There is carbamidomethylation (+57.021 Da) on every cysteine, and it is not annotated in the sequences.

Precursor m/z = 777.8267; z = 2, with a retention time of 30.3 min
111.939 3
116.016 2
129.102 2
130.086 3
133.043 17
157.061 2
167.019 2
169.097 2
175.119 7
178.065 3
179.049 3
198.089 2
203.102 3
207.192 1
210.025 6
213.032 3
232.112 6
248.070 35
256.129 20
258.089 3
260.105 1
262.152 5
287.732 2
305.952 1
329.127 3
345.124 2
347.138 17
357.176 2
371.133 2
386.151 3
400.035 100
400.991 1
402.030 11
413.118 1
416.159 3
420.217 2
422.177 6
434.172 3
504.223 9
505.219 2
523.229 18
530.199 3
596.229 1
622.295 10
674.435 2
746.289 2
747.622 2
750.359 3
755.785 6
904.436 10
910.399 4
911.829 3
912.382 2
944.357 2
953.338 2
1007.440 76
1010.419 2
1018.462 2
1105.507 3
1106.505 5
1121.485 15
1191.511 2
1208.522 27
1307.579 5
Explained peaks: 175.119 (y(1) +R) | 262.152 (y(2) +S) | 422.177 (y(3) +C) | 523.229 (y(4) +T) | 622.295 (y(5) +V) | 750.359 (y(6) +Q) | 910.399 (y(7) +C) | 1007.440 (y(8) +P) | 504.223 (y(8)++) | 1121.485 (y(9) +N) | 1208.522 (y(10) +S) | 1307.579 (y(11) +V) | 248.070 (b(2) +SC) | 347.138 (b(3) +V) | 434.172 (b(4) +S) | 505.219 (y(4)-H2O) | 329.127 (b(3)-H2O) | 416.159 (b(4)-H2O) | 530.199 (b(5)-H2O) | 232.112 (internal-CV-CO) | 258.089 (internal-PC) | 260.105 (internal-CV) | 386.151 (internal-PCQ) | 133.043 (imm C(cam))
Proposed peptide: SCVSNPCQVTCSR
Match confidence: 99%
Modified residues: only the fixed ones
Mass error: +0.2 ppm
Share of listed intensity explained: 56%
Bonds covered: 11 of 12
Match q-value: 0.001
Source protein: Keratin-associated protein 11-1 (KRTAP11-1, Q8IUC1)
Observed mass: 1553.639 Da
Specificity: one end was not made by the enzyme
Order taken from the database: S1-C2

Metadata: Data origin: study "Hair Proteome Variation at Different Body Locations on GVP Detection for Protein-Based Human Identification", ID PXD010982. Sample species: Homo sapiens. The study examines how the hair proteome varies between body locations (head, arm, pubic) and whether this affects detection of genetically variant peptides used for protein-based human identification. Single one-inch hairs from three individuals, four replicate hairs per body location, were analysed by bottom-up proteomics, including one replicate set prepared by protein/DNA co-extraction. Protein digestion was performed with trypsin. Tandem mass spectra were obtained on Q Exactive by means of HCD fragmentation.